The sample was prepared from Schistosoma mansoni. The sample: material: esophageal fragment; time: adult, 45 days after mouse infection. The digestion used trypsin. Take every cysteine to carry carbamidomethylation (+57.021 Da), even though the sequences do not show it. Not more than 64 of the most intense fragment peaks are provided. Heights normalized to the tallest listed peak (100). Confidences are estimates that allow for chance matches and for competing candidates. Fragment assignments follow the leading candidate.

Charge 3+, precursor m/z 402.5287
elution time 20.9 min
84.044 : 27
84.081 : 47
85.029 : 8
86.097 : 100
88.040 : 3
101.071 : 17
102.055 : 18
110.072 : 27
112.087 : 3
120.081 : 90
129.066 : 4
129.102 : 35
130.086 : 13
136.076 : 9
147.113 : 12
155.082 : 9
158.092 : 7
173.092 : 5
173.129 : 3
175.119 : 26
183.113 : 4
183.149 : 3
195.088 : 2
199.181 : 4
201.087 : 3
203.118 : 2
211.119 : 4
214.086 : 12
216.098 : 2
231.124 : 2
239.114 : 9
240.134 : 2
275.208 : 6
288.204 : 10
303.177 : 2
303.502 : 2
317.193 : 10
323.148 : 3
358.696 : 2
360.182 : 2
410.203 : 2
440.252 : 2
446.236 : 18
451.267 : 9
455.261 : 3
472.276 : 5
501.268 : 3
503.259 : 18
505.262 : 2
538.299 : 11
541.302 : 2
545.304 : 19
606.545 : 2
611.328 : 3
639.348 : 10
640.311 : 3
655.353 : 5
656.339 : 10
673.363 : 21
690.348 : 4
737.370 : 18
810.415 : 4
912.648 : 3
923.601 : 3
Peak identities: 175.119 y1 | 317.193 y3 | 446.236 y4 | 545.304 y5 | 673.363 y6 | 810.415 y7 | 158.092 y1-NH3 | 655.353 y6-H2O | 656.339 y6-NH3 | 84.044 Imm-E-H2O | 101.071 Imm-Q | 102.055 Imm-E | 110.072 Imm-H | 112.087 Imm-R-NH3 | 120.081 Imm-F
Interpretation: FM[Oxidation]THQVEAAR
Confidence in the match: 99%
Modifications: oxidation on M2; Molecular formula: C51H80N16O16S; Mass error: -1.3 ppm; Intensity explained: 41%; Bond coverage: 6 of 9; Measured neutral mass: 1204.564 Da